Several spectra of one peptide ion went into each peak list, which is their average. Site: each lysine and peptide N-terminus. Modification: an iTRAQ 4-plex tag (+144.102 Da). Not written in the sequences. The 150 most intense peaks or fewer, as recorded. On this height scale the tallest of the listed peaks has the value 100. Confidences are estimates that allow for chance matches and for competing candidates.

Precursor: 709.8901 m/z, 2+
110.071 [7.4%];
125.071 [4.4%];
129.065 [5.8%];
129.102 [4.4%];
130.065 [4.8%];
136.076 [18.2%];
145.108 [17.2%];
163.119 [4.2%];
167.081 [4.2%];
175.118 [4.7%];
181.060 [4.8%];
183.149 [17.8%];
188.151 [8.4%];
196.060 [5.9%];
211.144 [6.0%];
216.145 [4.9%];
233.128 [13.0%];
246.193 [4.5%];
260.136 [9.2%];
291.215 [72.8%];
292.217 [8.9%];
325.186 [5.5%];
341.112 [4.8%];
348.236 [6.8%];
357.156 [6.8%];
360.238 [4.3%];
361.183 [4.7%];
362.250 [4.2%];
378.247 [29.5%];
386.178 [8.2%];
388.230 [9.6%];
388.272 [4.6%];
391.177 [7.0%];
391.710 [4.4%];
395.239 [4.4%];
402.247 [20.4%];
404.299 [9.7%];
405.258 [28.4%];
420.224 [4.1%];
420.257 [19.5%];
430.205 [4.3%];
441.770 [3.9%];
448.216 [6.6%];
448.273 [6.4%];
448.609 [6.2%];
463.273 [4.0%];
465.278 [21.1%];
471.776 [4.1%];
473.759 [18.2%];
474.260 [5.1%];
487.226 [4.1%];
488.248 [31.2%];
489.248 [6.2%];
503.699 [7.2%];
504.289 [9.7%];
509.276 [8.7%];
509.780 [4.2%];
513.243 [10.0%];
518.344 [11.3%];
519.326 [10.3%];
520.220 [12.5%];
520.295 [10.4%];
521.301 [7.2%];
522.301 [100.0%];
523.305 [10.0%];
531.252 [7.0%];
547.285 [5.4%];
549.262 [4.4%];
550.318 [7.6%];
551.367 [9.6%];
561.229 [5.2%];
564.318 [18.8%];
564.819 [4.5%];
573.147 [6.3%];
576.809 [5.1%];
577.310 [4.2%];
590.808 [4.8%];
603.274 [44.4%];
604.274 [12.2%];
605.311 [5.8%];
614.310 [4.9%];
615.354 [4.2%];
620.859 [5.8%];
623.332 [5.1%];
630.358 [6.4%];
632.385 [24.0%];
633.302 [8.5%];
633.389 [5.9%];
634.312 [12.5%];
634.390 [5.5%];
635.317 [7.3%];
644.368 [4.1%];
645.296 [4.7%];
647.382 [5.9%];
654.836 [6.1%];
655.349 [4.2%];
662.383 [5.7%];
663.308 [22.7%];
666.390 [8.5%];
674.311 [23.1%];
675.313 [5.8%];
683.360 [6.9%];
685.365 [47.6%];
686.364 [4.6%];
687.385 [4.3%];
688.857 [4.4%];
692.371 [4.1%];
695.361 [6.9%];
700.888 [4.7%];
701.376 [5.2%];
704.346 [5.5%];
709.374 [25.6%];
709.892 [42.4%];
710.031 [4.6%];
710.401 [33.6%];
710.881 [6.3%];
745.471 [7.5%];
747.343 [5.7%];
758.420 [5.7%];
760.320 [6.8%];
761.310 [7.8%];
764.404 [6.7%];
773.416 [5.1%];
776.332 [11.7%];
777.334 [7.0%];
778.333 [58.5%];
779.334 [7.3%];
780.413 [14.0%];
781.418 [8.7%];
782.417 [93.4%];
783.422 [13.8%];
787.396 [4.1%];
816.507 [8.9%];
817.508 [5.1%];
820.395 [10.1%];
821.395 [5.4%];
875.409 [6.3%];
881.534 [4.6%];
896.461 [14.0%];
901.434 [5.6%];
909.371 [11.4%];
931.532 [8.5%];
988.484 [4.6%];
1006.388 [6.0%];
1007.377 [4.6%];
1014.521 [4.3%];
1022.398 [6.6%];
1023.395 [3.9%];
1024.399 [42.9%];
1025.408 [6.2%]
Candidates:
1) DLDDAININK | 0.99
Molecular formula: C55[13C]6H103N15[15N]2O21; Calculated monoisotopic mass: 1417.7656 Da; Matched intensity: 26%; Bonds covered: 8 of 9; Order not fixed by the main ion series: L2-D3
Ion assignments: 291.215: y1+, 603.274: b4+, 709.892: prec++, 710.401: prec++ isotope, 488.248: b3+, 405.258: y2+, 632.385: y4+, 674.311: b5+, 145.108: intact tag, 604.274: b4+ isotope, 518.344: y3+, 388.230: y2-NH3+, 260.136: b1+, 816.507: y6+, 292.217: y1+ isotope, 931.532: y7+, 745.471: y5+, 489.248: b3+ isotope, 633.389: y4+ isotope, 675.313: b5+ isotope, 901.434: b7+, 701.376: prec-NH3++, 817.508: y6+ isotope, 700.888: prec-H2O++, 1014.521: b8+, 615.354: y4-NH3+, 787.396: b6+

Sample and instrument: The specimen is from Plasmodium falciparum. Fragment ions were generated by HCD.